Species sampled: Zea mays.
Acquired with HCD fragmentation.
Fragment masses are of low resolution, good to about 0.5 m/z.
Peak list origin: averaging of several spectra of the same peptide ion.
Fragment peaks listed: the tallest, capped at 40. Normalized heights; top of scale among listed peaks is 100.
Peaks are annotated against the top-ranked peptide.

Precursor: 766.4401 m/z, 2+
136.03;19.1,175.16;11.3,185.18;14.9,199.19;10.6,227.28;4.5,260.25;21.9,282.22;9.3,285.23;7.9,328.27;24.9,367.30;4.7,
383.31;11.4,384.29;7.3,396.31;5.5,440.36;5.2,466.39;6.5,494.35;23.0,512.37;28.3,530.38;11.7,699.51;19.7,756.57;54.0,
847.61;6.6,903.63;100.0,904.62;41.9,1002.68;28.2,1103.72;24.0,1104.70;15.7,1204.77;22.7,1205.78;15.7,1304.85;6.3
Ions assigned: 260.25 -> y2 | 699.51 -> y7 | 756.57 -> y8 | 903.63 -> y9 | 1002.68 -> y10 | 1103.72 -> y11 | 1204.77 -> y12 | 328.27 -> b3 | 530.38 -> b5 | 512.37 -> b5-H2O | 904.62 -> y9 13C | 1104.70 -> y11 13C | 1205.78 -> y12 13C
What it could be:
* VEVTTVFGSAAPLLK (confidence 99%)
Chemical formula: C71H118N16O21
Calculated mass: 1530.8657 Da
Order not shown by the fragments: V1-V3, S9-L13, L14-K15